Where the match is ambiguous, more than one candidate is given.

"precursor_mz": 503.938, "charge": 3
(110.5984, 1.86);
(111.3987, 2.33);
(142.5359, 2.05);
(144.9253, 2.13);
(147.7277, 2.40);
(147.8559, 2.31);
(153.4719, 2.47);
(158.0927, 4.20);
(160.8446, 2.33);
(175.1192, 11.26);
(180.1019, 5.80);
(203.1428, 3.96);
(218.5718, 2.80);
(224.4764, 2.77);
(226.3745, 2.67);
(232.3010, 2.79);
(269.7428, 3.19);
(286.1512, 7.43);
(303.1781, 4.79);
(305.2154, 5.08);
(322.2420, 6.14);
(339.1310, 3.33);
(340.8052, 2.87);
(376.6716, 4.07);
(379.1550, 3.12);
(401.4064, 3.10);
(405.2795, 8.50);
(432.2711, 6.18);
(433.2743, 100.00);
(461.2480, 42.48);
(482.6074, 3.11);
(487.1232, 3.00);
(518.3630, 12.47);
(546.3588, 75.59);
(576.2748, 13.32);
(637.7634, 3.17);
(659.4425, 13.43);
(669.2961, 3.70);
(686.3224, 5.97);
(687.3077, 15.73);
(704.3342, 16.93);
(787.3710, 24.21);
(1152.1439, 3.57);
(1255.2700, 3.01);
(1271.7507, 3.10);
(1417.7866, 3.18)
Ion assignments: 158.09 [y1-NH3+]; 175.12 [y1+]; 286.15 [y2-NH3+]; 303.18 [y2+]; 305.22 [whole tag]; 405.28 [a1+]; 433.27 [b1+]; 461.25 [y4+]; 482.61 [prec-CH4SO+++]; 518.36 [a2+]; 546.36 [b2+]; 576.27 [y5+]; 659.44 [b3+]; 686.32 [y6-H2O+]; 687.31 [y6-NH3+]; 704.33 [y6+]; 787.37 [y7-CH4SO+]
Peptide: [+304.2071]-QLLM[+15.9949]QDGTQR [0.99]
Elemental formula: C56[13C]7H109N17[15N]2O21S; Share of listed intensity explained: 80%; Bonds covered: 8 of 9; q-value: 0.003; Observed mass: 1508.792 Da; Residues whose order the peaks leave open: G7-T8

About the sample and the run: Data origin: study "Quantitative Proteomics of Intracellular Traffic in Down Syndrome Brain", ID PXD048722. Sample origin: Mus musculus. Conditions of this sample: strain: Ts65Dn x B6C3F1 offspring; material: cerebral cortex synaptic fraction; extract: Triton-insoluble synaptic fraction. Digestion protease: trypsin. The instrument was Orbitrap Fusion.